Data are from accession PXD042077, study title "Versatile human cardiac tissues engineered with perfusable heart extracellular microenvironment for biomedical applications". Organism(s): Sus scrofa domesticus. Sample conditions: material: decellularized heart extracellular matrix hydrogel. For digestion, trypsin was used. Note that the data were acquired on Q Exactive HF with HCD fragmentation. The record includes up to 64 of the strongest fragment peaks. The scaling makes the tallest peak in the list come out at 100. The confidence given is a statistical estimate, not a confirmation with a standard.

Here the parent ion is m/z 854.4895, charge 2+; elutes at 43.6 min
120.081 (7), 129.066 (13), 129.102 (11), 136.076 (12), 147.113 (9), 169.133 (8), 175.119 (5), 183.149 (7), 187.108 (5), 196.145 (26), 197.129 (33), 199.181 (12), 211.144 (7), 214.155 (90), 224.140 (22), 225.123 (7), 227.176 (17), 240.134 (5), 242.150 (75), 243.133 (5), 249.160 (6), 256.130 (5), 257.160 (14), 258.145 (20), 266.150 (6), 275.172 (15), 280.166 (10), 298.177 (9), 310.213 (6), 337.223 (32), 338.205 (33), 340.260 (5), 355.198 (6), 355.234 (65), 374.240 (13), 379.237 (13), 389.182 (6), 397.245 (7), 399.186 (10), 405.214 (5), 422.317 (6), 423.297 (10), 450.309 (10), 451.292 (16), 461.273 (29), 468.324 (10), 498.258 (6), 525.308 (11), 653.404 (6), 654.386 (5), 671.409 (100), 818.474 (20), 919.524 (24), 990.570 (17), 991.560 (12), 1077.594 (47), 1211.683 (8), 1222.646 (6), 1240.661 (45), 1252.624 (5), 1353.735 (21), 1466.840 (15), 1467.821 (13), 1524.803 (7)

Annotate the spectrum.
ion	m/z
y1	147.113
y2	275.172
y3	374.240
y4	461.273
y6	671.409
y7	818.474
y8	919.524
y9	990.570
y10	1077.594
y11	1240.661
y12	1353.735
y13	1466.840
b2	242.150
b3	355.234
b4	468.324
y1-H2O	129.102
y2-H2O	257.160
y2-NH3	258.145
y6-H2O	653.404
y6-NH3	654.386
y11-H2O	1222.646
b2-H2O	224.140
b2-NH3	225.123
b3-H2O	337.223
b3-NH3	338.205
b4-H2O	450.309
b4-NH3	451.292
a2	214.155
int PL-CO	183.149
int SV	187.108
int IL-CO	199.181
int PL	211.144
int IL	227.176
int PLS-H2O	280.166
int PLS	298.177
int ILL	340.260
int PLSV	397.245
imm. F	120.081
imm. Y	136.076

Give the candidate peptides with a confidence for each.
QILLYSATFPLSVQK
Conf.: near certain, 99%
Not ruled out: n/a
Probably co-isolated: APSVALPTAQVPTDPGHFSVLLDVK (3+, m/z 853.80): b3 256.130, b4 355.198, y11 1211.683, y14 1524.803